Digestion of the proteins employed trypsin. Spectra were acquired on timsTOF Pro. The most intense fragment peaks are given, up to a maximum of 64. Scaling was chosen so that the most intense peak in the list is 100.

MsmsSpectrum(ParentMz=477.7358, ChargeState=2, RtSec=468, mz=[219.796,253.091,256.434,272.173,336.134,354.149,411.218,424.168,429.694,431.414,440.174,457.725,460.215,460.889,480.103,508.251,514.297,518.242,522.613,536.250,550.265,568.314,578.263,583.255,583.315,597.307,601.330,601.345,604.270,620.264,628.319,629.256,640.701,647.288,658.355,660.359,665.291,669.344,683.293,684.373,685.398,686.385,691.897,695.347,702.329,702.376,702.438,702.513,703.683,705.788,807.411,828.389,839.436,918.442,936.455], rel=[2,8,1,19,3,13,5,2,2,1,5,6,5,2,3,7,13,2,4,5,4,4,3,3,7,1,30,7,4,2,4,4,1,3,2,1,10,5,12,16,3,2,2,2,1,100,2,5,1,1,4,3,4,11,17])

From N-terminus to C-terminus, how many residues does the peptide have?
8 amino acid residues.

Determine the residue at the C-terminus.
Residue: arginine (R).

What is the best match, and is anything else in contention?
{"DHTSLEPR": "99%"}

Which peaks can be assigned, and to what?
272.173 = y2, 514.297 = y4, 601.330 = y5, 702.376 = y6, 839.436 = y7, 253.091 = b2, 683.293 = b6, 583.315 = y5-H2O, 684.373 = y6-H2O, 411.218 = y7-H2O++, 536.250 = b5-H2O, 665.291 = b6-H2O